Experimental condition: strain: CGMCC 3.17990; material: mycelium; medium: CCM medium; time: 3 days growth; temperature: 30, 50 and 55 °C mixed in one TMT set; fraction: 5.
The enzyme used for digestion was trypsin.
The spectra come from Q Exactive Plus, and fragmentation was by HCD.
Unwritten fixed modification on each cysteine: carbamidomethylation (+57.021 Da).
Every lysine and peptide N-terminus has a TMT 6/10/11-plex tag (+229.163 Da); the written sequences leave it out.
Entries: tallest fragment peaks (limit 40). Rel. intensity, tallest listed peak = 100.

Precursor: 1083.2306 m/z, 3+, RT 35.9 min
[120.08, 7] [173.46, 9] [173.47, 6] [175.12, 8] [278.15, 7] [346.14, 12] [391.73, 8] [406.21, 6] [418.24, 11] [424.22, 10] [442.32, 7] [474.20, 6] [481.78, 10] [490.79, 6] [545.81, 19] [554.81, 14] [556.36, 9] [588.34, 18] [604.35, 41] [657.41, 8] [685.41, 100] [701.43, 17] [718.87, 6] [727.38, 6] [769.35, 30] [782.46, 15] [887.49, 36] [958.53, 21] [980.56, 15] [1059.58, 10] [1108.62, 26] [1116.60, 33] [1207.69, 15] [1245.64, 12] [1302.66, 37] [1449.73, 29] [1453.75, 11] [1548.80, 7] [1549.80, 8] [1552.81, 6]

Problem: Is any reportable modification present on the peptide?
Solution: No, none.

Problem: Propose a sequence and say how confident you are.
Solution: VINEPPTQVMDVFVFGEGTAGELGLGSVR
Estimated probability: 0.99

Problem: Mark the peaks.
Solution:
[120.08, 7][imm(F)] [173.46, 9][unknown] [173.47, 6][unknown] [175.12, 8][y1] [278.15, 7][unknown] [346.14, 12][internal VMD] [391.73, 8][unknown] [406.21, 6][unknown] [418.24, 11][y4] [424.22, 10][internal PPTQ] [442.32, 7][b2] [474.20, 6][internal QVMD] [481.78, 10][unknown] [490.79, 6][unknown] [545.81, 19][unknown] [554.81, 14][unknown] [556.36, 9][b3] [588.34, 18][y6] [604.35, 41][unknown] [657.41, 8][a4] [685.41, 100][b4] [701.43, 17][y7] [718.87, 6][unknown] [727.38, 6][unknown] [769.35, 30][unknown] [782.46, 15][b5] [887.49, 36][y9] [958.53, 21][y10] [980.56, 15][b7] [1059.58, 10][y11] [1108.62, 26][b8] [1116.60, 33][y12] [1207.69, 15][b9] [1245.64, 12][y13] [1302.66, 37][y14] [1449.73, 29][y15] [1453.75, 11][b11] [1548.80, 7][y16] [1549.80, 8][y16 M+1] [1552.81, 6][b12]

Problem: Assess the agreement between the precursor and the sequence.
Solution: The theoretical value, m/z 1083.2339, yields a relative error of -3.0 ppm.

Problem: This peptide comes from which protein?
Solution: Putative regulator of chromosome condensation protein (CTHT_0044600, G0S954, Chaetomium thermophilum), residues 185 to 213.

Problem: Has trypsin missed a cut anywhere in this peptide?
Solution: No site was missed.

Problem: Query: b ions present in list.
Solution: b2, b3, b4, b5, b7, b8, b9, b11 and b12.